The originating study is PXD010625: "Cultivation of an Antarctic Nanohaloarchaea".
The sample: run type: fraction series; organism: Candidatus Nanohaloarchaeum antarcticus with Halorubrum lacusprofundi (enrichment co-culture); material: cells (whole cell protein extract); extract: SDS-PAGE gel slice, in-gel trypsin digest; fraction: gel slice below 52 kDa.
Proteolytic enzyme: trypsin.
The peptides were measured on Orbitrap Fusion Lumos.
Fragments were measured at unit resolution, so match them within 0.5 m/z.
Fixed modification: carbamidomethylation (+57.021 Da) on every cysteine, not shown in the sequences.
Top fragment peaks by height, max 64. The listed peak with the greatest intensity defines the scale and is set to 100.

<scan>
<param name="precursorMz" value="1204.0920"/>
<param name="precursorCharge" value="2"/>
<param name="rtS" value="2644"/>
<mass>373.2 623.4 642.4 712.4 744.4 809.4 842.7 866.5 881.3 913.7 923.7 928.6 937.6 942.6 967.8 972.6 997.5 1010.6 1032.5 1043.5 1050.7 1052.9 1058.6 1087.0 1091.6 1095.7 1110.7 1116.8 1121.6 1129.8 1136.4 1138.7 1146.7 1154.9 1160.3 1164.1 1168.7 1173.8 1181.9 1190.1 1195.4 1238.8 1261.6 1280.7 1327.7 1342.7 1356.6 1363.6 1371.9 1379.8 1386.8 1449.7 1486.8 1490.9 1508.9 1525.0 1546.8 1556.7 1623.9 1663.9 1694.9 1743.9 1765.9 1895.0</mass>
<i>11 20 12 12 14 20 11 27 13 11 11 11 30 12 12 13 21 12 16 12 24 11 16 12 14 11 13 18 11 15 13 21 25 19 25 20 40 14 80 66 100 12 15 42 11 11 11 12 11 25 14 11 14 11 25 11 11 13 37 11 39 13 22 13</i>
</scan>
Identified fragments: 623.4: y5+, 809.4: y6+, 866.5: y7+, 937.6: y8+, 1050.7: y9+, 1280.7: y11+, 1379.8: y12+, 1508.9: y13+, 1623.9: y14+, 1694.9: y15+, 1765.9: y16+, 1895.0: y17+, 1168.7: y22++, 642.4: b7+, 1010.6: b11-H2O+, 1195.4: precursor-H2O++
ID: ALAAADEAADEVTEIAGWYATLR [confident, 99%]
Modifications: none; Molecular formula: C106H163N27O37; Theoretical neutral mass: 2406.1703 Da; Mass error: -0.4 ppm; Matched intensity: 39%; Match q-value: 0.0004; Order not fixed by the main ion series: L2-D6, T13-E14, Y19-R23